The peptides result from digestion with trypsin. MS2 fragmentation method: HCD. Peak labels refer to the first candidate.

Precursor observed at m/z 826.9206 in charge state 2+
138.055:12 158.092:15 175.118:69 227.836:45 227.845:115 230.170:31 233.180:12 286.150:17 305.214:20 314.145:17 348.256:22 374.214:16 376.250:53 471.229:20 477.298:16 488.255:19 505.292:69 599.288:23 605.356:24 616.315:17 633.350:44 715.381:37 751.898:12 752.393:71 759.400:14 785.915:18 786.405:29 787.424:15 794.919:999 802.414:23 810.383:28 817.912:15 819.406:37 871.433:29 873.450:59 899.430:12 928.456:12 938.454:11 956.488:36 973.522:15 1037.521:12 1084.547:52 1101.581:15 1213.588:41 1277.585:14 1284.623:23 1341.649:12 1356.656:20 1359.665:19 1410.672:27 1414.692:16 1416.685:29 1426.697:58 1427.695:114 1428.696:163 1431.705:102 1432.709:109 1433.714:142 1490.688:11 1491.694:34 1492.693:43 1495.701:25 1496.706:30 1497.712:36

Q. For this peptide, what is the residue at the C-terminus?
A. That is arginine (R).

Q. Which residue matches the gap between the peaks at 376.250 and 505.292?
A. The residue matching the gap of 129.042 is glutamate (E), residue mass 129.043.

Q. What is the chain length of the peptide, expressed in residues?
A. Length: 12 residues.

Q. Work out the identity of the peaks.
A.
175.118	y1 +R
374.214	y3 +AQ
488.255	y4 +N
616.315	y5 +Q
715.381	y6 +V
802.414	y7 +S
873.450	y8 +A
1277.585	y11 +EQM(+15.99)
376.250	b1 +(+304.21)-A
505.292	b2 +E
633.350	b3 +Q
938.454	b6 +M(+15.99)AS
1037.521	b7 +V
158.092	y1-17
286.150	y2-17
471.229	y4-17
599.288	y5-17
956.488	y9-64
1084.547	y10-64
1213.588	y11-64
787.424	b5-64
973.522	b7-64
1101.581	b8-64
348.256	a1
477.298	a2
605.356	a3
794.919	precursor-64^2
817.912	precursor-18^2
305.214	cleaved tag

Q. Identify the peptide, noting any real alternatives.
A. (+304.21)-AEQM(+15.99)ASVQNAQR, probability 99%